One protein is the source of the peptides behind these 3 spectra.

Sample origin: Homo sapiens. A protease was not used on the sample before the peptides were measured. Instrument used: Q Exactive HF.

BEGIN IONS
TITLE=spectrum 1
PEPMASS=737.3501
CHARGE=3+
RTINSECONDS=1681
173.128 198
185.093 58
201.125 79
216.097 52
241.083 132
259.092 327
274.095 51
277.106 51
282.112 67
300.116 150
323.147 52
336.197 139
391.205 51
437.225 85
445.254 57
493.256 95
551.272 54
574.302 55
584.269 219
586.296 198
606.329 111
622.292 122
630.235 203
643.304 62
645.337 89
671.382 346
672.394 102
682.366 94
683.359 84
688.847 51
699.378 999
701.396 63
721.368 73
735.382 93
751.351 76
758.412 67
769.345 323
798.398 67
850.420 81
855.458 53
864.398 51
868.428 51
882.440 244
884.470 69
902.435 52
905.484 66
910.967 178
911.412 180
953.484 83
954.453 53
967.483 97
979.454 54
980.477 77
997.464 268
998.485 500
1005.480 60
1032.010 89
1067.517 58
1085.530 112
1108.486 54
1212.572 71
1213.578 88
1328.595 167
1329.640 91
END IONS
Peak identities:
* 277.106 = y2
* 584.269 = y5
* 769.345 = y7
* 882.440 = y8
* 997.464 = y9
* 1212.572 = y11
* 1005.480 = y18^2+
* 201.125 = b2
* 586.296 = b5
* 699.378 = b6
* 998.485 = b9
* 1085.530 = b10
* 1213.578 = b11
* 1328.595 = b12
* 721.368 = b13^2+
* 910.967 = b17^2+
* 967.483 = b18^2+
* 1032.010 = b19^2+
* 259.092 = y2-H2O
* 751.351 = y7-H2O
* 864.398 = y8-H2O
* 979.454 = y9-H2O
* 1108.486 = y10-NH3
* 682.366 = b6-NH3
* 980.477 = b9-H2O
* 1067.517 = b10-H2O
* 902.435 = b17-NH3^2+
* 173.128 = a2
* 671.382 = a6
* 185.093 = int. PS
* 216.097 = int. SQ
* 282.112 = int. PSD-H2O
* 300.116 = int. PSD
* 323.147 = int. GQH
* 630.235 = int. PSDSQD
* 672.394 = a6 M+1
* 683.359 = b6-NH3 M+1
Proposed peptide: SLDRNLPSDSQDLGQHGLEE (very strong)

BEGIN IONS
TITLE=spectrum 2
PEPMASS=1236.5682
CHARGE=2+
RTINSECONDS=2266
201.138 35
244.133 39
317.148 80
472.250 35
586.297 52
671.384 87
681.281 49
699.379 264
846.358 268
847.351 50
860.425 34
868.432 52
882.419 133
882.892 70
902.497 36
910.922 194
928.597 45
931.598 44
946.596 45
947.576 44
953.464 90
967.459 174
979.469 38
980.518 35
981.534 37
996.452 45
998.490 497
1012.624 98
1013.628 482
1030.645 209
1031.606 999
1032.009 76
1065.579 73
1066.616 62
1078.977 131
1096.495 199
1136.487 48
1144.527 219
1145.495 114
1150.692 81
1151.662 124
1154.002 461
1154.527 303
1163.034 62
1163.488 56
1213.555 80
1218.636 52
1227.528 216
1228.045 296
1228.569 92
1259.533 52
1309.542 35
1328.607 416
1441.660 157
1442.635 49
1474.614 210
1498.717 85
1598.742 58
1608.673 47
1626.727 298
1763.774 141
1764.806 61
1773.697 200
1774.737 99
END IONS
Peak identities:
* 846.358 = y7
* 1144.527 = y10
* 1259.533 = y11
* 1474.614 = y13
* 1773.697 = y16
* 1078.977 = y19^2+
* 1136.487 = y20^2+
* 472.250 = b4
* 586.297 = b5
* 699.379 = b6
* 998.490 = b9
* 1213.555 = b11
* 1328.607 = b12
* 1441.660 = b13
* 1498.717 = b14
* 1626.727 = b15
* 1763.774 = b16
* 882.419 = b16^2+
* 910.922 = b17^2+
* 967.459 = b18^2+
* 1032.009 = b19^2+
* 1096.495 = b20^2+
* 1154.002 = b21^2+
* 980.518 = b9-H2O
* 1145.495 = b21-NH3^2+
* 671.384 = a6
* 1598.742 = a15
* 1227.528 = precursor-H2O^2+
* 1228.045 = precursor-NH3^2+
* 847.351 = y7 M+1
* 981.534 = b9-H2O M+1
* 1764.806 = b16 M+1
Proposed peptide: SLDRNLPSDSQDLGQHGLEEDF (very strong)

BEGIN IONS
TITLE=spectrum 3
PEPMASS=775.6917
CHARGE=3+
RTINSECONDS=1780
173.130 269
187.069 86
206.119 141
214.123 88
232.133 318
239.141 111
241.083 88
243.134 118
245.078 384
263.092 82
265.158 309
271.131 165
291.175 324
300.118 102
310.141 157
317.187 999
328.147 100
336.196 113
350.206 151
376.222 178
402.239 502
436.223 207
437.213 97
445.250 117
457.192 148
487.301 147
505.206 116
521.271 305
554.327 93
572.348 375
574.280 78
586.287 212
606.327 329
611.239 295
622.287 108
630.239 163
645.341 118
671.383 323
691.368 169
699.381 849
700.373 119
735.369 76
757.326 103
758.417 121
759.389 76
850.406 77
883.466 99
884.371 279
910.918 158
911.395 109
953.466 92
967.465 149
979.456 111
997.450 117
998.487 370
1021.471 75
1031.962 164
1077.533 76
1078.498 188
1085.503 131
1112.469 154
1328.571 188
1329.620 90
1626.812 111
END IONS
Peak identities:
* 263.092 = y2
* 505.206 = y4
* 884.371 = y8
* 997.450 = y9
* 1112.469 = y10
* 586.287 = b5
* 699.381 = b6
* 350.206 = b6^2+
* 883.466 = b8
* 998.487 = b9
* 1085.503 = b10
* 1328.571 = b12
* 1626.812 = b15
* 910.918 = b17^2+
* 967.465 = b18^2+
* 1031.962 = b19^2+
* 245.078 = y2-H2O
* 979.456 = y9-H2O
* 173.130 = a2
* 671.383 = a6
* 300.118 = int. PSD
* 436.223 = int. LGQH
* 437.213 = int. HGLE
* 630.239 = int. PSDSQD
* 700.373 = b6 M+1
Proposed peptide: SLDRNLPSDSQDLGQHGLEED (very strong)

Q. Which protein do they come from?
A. Serglycin (SRGN, P10124).

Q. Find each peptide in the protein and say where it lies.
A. SLDRNLPSDSQDLGQHGLEE (135-154), SLDRNLPSDSQDLGQHGLEED (135-155), SLDRNLPSDSQDLGQHGLEEDF (135-156).

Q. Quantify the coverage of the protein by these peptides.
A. Residues covered: 22; residues in the protein: 158; coverage: 14%.